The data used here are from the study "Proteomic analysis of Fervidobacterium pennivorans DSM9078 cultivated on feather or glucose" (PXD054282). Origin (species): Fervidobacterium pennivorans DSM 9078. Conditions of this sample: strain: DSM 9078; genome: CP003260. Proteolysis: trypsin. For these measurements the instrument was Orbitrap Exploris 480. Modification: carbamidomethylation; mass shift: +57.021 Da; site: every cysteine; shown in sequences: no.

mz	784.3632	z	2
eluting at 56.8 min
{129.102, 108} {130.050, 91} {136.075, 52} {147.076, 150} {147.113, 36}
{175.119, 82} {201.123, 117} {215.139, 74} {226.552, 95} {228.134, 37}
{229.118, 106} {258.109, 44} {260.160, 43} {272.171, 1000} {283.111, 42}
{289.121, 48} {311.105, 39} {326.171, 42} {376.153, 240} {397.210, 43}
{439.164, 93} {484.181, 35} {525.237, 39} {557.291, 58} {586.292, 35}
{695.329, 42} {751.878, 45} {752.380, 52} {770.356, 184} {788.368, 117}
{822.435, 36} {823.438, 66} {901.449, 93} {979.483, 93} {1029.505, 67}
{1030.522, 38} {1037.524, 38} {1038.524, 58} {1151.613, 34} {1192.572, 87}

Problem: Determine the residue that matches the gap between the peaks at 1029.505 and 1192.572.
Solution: Subtraction gives 163.067, which matches the residue mass of tyrosine (Y) (163.063).

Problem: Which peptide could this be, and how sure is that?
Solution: DIM[+15.9949]YQIW[+15.9949]QADPR
Conf.: 0.90

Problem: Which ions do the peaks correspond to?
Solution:
136.075  immonium Y
175.119  y_1
201.123  a_2
229.118  b_2
272.171  y_2
283.111  internal M[+15.9949]Y-CO
311.105  internal M[+15.9949]Y
376.153  b_3
439.164  internal M[+15.9949]YQ
586.292  y_5
770.356  y_6-H2O
788.368  y_6
901.449  y_7
1029.505  y_8
1192.572  y_9

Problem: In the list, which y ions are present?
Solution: y1, y2, y5, y6, y7, y8 and y9.

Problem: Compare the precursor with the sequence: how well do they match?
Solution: The deviation from the calculated m/z of 784.3641 is -1.2 ppm.

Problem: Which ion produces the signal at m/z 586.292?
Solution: Ion: y_5. m/z: 586.292. Corresponds to the last 5 residues (QADPR), charge 1+.

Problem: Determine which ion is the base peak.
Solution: The ion observed at m/z 272.171 is y_2. It represents the last 2 residues (PR), charge 1+.